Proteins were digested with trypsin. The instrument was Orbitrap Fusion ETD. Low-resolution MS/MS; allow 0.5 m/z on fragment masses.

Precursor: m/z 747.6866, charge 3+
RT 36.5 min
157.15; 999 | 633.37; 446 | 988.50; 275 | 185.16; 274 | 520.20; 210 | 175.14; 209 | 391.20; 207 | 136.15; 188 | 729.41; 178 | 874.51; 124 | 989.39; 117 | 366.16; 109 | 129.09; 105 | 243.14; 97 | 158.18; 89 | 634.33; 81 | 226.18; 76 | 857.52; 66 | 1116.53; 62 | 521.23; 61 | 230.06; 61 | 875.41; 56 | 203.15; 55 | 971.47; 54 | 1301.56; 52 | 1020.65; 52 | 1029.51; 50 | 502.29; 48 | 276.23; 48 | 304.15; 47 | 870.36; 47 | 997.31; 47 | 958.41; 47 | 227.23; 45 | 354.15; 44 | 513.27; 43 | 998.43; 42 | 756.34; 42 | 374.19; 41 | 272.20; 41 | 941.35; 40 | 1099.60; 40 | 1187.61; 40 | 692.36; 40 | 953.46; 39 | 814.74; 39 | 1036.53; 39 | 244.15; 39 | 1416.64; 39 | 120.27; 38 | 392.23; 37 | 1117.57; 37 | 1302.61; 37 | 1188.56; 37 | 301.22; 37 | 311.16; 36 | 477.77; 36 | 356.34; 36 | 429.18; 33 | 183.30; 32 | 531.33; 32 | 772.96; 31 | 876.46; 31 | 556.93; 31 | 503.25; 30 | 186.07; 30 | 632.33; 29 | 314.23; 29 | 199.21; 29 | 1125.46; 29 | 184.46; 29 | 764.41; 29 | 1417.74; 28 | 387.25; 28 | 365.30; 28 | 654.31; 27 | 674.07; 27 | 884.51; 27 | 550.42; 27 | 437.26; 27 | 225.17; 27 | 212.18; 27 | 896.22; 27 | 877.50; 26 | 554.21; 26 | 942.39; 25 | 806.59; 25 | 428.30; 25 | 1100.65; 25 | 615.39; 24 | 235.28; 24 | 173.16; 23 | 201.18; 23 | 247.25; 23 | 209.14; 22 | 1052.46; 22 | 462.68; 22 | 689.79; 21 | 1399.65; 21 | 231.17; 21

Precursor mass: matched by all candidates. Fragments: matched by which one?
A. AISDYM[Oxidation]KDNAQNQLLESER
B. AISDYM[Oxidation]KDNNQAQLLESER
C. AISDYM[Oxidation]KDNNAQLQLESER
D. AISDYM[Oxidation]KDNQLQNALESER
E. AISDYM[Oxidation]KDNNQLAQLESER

AISDYM[Oxidation]KDNAQNQLLESER, labeled A. b and y ions matched: 19 for A, 16 for B, 15 for C, 13 for D and 13 for E.

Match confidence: 99%
Assignments:
175.14 → y1
304.15 → y2
391.20 → y3
520.20 → y4
633.37 → y5
874.51 → y7
988.50 → y8
1116.53 → y9
1187.61 → y10
1301.56 → y11
1416.64 → y12
772.96 → y13++
185.16 → b2
272.20 → b3
387.25 → b4
1125.46 → b10
729.41 → y6-NH3
971.47 → y8-NH3
157.15 → a2 or y1-H2O
136.15 → imm(Y)
392.23 → y3 13C
521.23 → y4 13C
634.33 → y5 13C
875.41 → y7 13C
989.39 → y8 13C
1117.57 → y9 13C
1188.56 → y10 13C
1302.61 → y11 13C
1417.74 → y12 13C